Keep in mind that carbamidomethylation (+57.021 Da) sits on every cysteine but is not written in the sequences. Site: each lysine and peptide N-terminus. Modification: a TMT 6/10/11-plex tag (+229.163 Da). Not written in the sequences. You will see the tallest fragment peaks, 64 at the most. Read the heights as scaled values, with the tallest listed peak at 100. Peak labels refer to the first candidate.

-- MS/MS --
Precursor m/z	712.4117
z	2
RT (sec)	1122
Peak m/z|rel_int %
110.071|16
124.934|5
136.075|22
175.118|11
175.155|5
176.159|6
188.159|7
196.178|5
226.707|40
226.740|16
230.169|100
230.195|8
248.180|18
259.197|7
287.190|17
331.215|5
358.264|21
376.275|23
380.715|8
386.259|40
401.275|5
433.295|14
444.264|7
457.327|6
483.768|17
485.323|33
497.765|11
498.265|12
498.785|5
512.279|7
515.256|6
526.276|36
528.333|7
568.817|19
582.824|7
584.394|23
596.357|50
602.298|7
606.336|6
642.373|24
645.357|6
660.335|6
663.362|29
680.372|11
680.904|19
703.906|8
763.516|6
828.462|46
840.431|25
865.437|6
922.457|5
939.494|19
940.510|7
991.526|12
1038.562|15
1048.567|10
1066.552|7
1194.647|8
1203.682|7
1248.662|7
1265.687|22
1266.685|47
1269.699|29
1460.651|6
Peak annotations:
136.08	immonium Y
230.17	whole tag
259.20	a1
287.19	b1
358.26	a2
376.28	y1
386.26	b2
433.30	y2
457.33	a3
485.32	b3
584.39	b4
596.36	y3
828.46	b6
840.43	y5
939.49	y6
940.51	y6 isotope
991.53	b7
1038.56	y7
Shortlist:
1. GVVVEDYGK: 0.99
Mods: only the fixed ones; Elemental formula: C59[13C]8H108N12[15N]2O19; Calculated mass: 1422.8124 Da; Intensity explained: 46%; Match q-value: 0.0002; Order taken from the database: E5-D6

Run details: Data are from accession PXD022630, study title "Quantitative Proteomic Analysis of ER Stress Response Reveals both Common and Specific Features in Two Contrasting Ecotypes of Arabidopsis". Species: Arabidopsis thaliana. Experimental condition: material: whole seedlings. Cleavage enzyme: trypsin. Precursors were fragmented using HCD; instrument: Q Exactive.